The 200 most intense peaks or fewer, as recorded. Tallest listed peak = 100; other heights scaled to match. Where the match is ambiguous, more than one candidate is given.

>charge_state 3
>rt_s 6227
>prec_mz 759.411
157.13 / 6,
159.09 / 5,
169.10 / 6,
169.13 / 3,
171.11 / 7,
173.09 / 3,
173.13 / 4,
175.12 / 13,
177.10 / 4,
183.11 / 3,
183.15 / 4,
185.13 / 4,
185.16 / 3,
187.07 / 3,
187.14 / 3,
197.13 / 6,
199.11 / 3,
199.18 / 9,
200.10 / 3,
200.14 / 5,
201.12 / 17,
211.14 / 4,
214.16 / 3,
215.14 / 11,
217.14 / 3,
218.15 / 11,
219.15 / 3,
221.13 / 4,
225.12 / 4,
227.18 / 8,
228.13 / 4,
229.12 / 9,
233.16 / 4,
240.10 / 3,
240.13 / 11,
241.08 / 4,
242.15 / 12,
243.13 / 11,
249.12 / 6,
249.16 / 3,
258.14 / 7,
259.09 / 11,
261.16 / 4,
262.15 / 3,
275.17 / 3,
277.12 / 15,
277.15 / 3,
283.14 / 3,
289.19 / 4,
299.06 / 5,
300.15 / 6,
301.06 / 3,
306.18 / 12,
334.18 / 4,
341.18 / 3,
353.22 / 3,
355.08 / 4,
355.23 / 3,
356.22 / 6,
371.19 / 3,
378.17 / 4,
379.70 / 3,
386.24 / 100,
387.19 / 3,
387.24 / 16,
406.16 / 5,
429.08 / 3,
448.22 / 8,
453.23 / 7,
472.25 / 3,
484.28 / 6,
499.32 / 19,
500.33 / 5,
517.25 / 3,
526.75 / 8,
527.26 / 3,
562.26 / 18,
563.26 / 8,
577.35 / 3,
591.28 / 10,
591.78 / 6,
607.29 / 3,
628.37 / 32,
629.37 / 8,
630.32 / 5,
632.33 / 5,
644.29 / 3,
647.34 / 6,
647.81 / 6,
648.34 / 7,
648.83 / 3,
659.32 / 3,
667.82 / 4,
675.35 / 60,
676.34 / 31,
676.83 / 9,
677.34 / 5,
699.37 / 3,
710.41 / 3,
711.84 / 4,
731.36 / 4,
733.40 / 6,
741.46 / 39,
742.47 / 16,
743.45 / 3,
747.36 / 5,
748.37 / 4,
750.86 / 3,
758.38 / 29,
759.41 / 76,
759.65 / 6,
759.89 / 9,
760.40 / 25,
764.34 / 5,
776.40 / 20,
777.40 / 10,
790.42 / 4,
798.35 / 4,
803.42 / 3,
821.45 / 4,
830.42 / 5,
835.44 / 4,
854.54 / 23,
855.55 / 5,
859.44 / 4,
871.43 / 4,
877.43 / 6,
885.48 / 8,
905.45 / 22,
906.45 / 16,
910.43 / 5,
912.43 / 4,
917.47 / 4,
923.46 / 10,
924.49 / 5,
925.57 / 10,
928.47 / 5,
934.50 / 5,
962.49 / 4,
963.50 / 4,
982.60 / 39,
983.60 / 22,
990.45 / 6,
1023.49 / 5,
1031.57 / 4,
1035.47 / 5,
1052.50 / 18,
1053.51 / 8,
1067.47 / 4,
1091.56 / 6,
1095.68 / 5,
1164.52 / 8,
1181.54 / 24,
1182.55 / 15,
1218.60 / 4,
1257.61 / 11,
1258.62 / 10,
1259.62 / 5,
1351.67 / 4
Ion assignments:
int(AL-CO)	157.13
int(PA)	169.10
b1+	171.11
int(IP-CO)	183.15
int(AL)	185.13
int(IT-CO)	187.14
int(IT-H2O)	197.13
int(LL-CO)	199.18
y2-H2O+	200.14
y2-NH3+	201.12
int(IP)	211.14
int(IT)	215.14
y2+	218.15
int(TF-CO)	221.13
int(EL-H2O)	225.12
int(LL)	227.18
int(NI)	228.13
int(PAA)	240.13
int(EE-H2O)	241.08
int(LGA)	242.15
int(EL)	243.13
int(TF)	249.12
int(EE)	259.09
int(FE)	277.12
y3+	289.19
int(ELG)	300.15
a2+	306.18
b2+	334.18
int(IPAA)	353.22
int(LGAL)	355.23
int(LLE)	356.22
int(ELGA)	371.19
int(TFE)	378.17
y4+	386.24
y4+ 13C	387.24
int(FEE)	406.16
b3+	448.22
y5+	499.32
y5+ 13C	500.33
b4+	562.26
b4+ 13C	563.26
y6+	628.37
y6+ 13C	629.37
b5+	675.35
y7+	741.46
p+++	759.41
b6+	776.40
b6+ 13C	777.40
y8+	854.54
y8+ 13C	855.55
b7-H2O+	905.45
b7-H2O+ 13C	906.45
b7+	923.46
y9+	925.57
y18-NH3++	963.50
y10+	982.60
y10+ 13C	983.60
b8-NH3+	1035.47
b8+	1052.50
b8+ 13C	1053.51
y11+	1095.68
b9-NH3+	1164.52
b9+	1181.54
b11+	1351.67
Proposed peptide: (cam)-LYNNITFEELGALLEIPAAK (confidence 90%)
Elemental formula: C105H166N24O32; Calculated mass: 2275.2100 Da; Matched intensity: 62%; Bonds covered: 18 of 19; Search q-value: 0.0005; Protein: COP9 signalosome complex subunit 4 (COPS4, Q9BT78); Position in protein: 315-334; Neutral mass: 2275.211 Da

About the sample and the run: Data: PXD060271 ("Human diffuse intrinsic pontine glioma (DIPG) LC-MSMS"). The sample was prepared from Homo sapiens. Cleaved with trypsin. Fragment spectra were generated by HCD and measured on Q Exactive HF.